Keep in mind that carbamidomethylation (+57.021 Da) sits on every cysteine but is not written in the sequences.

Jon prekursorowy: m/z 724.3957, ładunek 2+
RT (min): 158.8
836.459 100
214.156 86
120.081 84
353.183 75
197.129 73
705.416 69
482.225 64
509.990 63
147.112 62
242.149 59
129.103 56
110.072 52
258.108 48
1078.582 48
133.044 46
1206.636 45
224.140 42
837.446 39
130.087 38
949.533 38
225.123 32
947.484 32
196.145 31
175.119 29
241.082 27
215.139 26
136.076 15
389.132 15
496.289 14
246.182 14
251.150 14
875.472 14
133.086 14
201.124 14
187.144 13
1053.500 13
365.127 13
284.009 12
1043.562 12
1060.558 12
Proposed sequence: QLQEIMSATSIVK (very high)
Mods: none
Calculated mass: 1446.7752 Da
Precursor error: +1.1 ppm
Explained intensity: 58%
Protein: DNA topoisomerase 2-binding protein 1 (TOPBP1, Q92547)
Order not fixed by the main ion series: Q1-L2, S7-I11
Identified fragments:
| m/z | ion |
|---|---|
| 836.459 | y8 |
| 214.156 | a2 |
| 353.183 | b3-NH3 |
| 705.416 | y7 |
| 482.225 | b4-NH3 |
| 147.112 | y1 |
| 242.149 | b2 |
| 129.103 | y1-H2O |
| 258.108 | internal QE |
| 1078.582 | y10 |
| 1206.636 | y11 |
| 224.140 | b2-H2O |
| 130.087 | y1-NH3 |
| 949.533 | y9 |
| 225.123 | b2-NH3 |
| 246.182 | y2 |
| 201.124 | internal SI |
| 1060.558 | y10-H2O |

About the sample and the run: The sample under study is from Homo sapiens. Experimental condition: strain: HEK293T; material: cells; method: Q Exactive, data-dependent MS/MS. The sample was digested using trypsin. The fragmentation method was HCD.